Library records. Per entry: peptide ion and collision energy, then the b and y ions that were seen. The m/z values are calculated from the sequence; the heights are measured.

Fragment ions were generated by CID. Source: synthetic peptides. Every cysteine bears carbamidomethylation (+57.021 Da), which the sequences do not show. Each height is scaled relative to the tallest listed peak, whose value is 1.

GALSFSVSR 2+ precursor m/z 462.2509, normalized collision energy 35
175.12   0.180 y1+
242.15   0.290 b3+
262.15   0.230 y2+
298.16   0.010 y5++
329.18   0.420 b4+
341.68   0.030 y6++
361.22   0.280 y3+
398.22   0.890 y7++
433.74   0.080 y8++
448.25   0.820 y4+
476.25   0.210 b5+
563.28   0.120 b6+
595.32   0.830 y5+
662.35   0.080 b7+
682.35   1.000 y6+
749.38   0.050 b8+
795.44   0.140 y7+

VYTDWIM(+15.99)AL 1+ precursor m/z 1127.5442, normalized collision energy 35
350.17   0.010 y3+
463.26   0.060 y4+
479.21   0.020 b4+
649.34   0.060 y5+
665.29   0.060 b5+
764.36   0.020 y6+
778.38   0.480 b6+
865.41   0.120 y7+
925.41   0.350 b7+
996.45   1.000 b8+
1028.48   0.020 y8+

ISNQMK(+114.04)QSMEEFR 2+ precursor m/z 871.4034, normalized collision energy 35
315.17   0.010 b3+
322.19   0.180 y2+
408.71   0.020 b6++
443.22   0.080 b4+
451.23   0.190 y3+
472.73   0.020 b7++
574.27   0.140 b5+
580.27   0.340 y4+
581.77   0.030 b9++
584.77   0.010 y8++
646.29   0.010 b10++
650.29   0.020 y9++
711.31   0.270 y5+
714.32   0.140 y10++
771.35   0.430 y11++
784.35   0.040 b12++
798.35   0.820 y6+
814.86   1.000 y12++
816.40   0.350 b6+
926.40   0.770 y7+
944.46   0.200 b7+
1031.49   0.050 b8+
1162.53   0.180 b9+
1168.54   0.590 y8+
1291.58   0.090 b10+
1299.58   0.330 y9+
1420.62   0.140 b11+
1427.64   0.040 y10+
1541.68   0.010 y11+
1567.69   0.100 b12+

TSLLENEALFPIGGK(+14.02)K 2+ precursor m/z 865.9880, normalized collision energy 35
289.22   0.010 y2+
302.17   0.030 b3+
346.24   0.020 y3+
403.27   0.110 y4+
415.26   0.030 b4+
472.80   0.020 y9++
516.35   0.040 y5+
544.30   0.030 b5+
594.34   0.040 y11++
613.40   1.000 y6+
658.34   0.030 b6+
658.86   0.080 y12++
715.41   0.240 y13++
760.47   0.660 y7+
771.95   0.230 y14++
787.38   0.090 b7+
792.94   0.020 b15++
815.46   0.040 y15++
858.42   0.010 b8+
873.56   0.160 y8+
944.59   0.470 y9+
971.50   0.090 b9+
1073.64   0.200 y10+
1118.57   0.120 b10+
1187.68   0.460 y11+
1316.72   0.290 y12+
1328.71   0.020 b12+
1429.80   0.080 y13+
1542.89   0.010 y14+